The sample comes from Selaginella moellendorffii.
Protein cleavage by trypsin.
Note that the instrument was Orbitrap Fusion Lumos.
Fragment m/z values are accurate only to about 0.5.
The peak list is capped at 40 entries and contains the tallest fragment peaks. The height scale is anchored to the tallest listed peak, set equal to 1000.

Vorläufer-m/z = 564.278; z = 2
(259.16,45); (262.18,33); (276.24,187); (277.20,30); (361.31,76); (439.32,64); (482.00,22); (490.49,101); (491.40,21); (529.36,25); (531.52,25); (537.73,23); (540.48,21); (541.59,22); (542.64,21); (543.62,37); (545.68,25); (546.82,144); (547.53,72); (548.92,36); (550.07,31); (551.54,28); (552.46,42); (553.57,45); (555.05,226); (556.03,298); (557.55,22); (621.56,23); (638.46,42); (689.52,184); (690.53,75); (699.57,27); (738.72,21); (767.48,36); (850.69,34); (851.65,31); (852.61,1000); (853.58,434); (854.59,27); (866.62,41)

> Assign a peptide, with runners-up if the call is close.
FQYQAEVSR, 99%

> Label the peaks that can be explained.
259.16: b(2)-NH3 | 262.18: y(2) | 276.24: b(2) | 361.31: y(3) | 439.32: b(3) | 490.49: y(4) | 491.40: y(4) M+1 | 638.46: b(5) | 689.52: y(6) | 690.53: y(6) M+1 | 767.48: b(6) | 852.61: y(7) | 853.58: y(7) M+1 | 866.62: b(7)

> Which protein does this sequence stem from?
Uncharacterized protein CR88-2 (CR88-2, D8TAK0), residues 96 to 104 (not unique: other genes encoding it, 1).

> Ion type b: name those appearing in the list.
b2, b3, b5, b6 and b7.

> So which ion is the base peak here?
The m/z 852.61 peak is y(7), meaning the last 7 residues (YQAEVSR), charge 1+.